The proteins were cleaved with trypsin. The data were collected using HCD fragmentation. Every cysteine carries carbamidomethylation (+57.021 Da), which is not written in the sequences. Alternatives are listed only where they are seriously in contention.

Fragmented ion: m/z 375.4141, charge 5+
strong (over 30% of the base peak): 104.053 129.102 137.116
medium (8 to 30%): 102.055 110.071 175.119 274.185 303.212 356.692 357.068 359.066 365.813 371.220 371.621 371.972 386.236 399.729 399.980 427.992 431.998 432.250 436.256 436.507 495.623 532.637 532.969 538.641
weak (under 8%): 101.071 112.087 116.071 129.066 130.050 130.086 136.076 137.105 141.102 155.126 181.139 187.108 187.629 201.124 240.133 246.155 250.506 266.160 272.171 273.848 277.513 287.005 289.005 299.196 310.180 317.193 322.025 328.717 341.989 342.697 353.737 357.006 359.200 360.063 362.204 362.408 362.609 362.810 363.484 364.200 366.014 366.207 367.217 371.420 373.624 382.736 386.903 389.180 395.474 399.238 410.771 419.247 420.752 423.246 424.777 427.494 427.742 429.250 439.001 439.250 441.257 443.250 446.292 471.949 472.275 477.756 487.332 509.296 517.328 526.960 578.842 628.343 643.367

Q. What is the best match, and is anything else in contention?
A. {"MKEAKEKRQEQIAKR": 0.99}

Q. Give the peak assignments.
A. 101.071 = immonium Q, 102.055 = immonium E, 104.053 = immonium M, 112.087 = immonium R-NH3, 175.119 = y(1)+, 187.629 = y(3)++, 303.212 = y(2)+, 386.236 = y(9)+++, 389.180 = b(3)+, 427.742 = y(7)-H2O++, 429.250 = y(10)+++, 471.949 = y(11)+++, 487.332 = y(4)+, 495.623 = y(12)+++, 538.641 = y(13)+++, 578.842 = y(9)++, 643.367 = y(10)++